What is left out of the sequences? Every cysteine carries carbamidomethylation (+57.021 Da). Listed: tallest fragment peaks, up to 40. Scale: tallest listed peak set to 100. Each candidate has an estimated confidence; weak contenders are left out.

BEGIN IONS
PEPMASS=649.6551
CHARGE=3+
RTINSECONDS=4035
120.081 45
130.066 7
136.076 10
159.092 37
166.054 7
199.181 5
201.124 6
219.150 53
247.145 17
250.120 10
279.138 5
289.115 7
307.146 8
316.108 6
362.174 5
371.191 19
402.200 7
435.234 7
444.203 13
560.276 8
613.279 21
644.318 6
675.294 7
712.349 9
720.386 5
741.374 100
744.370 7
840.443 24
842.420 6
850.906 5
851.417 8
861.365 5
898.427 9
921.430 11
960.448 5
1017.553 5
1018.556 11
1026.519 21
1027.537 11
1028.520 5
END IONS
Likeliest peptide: VFDTGSSNLWVPSIHCK, 99%
Precursor error: +4.0 ppm; Backbone bonds with an ion: 8 of 16; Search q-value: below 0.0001; From protein: Cathepsin D (CTSD, P07339); Location: 95-111
Labelled peaks: 120.081 Imm-F | 159.092 Imm-W | 201.124 int. SI | 219.150 a2 | 247.145 b2 | 289.115 int. SSN | 307.146 y2 | 362.174 b3 | 371.191 y6^2+ | 402.200 int. SSNL | 435.234 int. PSIH | 444.203 y3 | 644.318 y5 | 741.374 y6 | 840.443 y7 | 850.906 y15^2+ | 921.430 b9 | 1026.519 y8

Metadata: This sample is of Homo sapiens origin. Recorded for this sample: material: tracheal aspirate; clinical group: intubated premature infant with lung injury. The digestion used trypsin. Precursors were fragmented using HCD; instrument: Q Exactive.